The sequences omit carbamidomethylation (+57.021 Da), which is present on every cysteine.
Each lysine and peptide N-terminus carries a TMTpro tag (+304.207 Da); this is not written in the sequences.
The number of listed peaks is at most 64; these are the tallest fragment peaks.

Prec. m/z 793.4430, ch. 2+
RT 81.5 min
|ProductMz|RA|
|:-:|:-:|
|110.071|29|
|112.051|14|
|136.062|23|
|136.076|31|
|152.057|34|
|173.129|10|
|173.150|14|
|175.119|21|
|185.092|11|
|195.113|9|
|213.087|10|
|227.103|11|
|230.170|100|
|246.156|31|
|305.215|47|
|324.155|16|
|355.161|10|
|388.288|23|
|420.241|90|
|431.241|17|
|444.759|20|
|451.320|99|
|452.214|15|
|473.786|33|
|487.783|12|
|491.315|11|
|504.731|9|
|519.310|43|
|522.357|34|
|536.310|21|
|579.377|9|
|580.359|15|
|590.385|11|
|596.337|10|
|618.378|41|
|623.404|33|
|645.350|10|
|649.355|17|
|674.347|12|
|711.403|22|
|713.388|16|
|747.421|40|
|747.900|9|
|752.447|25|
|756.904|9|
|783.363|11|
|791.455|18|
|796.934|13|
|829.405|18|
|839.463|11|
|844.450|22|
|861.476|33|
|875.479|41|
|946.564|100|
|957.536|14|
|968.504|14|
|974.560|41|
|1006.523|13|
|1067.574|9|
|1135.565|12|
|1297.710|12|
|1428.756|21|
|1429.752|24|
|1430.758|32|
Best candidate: DVVEQMEK - very strong, 99%
Elemental formula: C56[13C]14H118N12[15N]4O22S
Calculated mass: 1584.8678 Da
Error: +2.3 ppm
Backbone bonds with an ion: 7 of 7
Protein match: Kinectin (KTN1, Q86UP2)
Location: 728-735
Species: Homo sapiens
Peak identities: {"y1": 451.320, "y2": 580.359, "y3": 711.403, "y4": 839.463, "y5": 968.504, "y6": 1067.574, "b1": 420.241, "b2": 519.310, "b3": 618.378, "b4": 747.421, "b5": 875.479, "b6": 1006.523, "b7": 1135.565, "a2": 491.315, "a3": 590.385, "tag ion": 305.215}
Apparently also in the isolation window: DREVGIPPEQSLETAK, charge 3, m/z 793.11; its peaks: y2 522.357, y3 623.404, y4 752.447, b5 861.476, b6 974.560, b9 1297.710

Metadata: The sample was sourced from Homo sapiens. The proteins underwent trypsin digestion. Mass spectrometer Orbitrap Exploris 480, fragmentation HCD.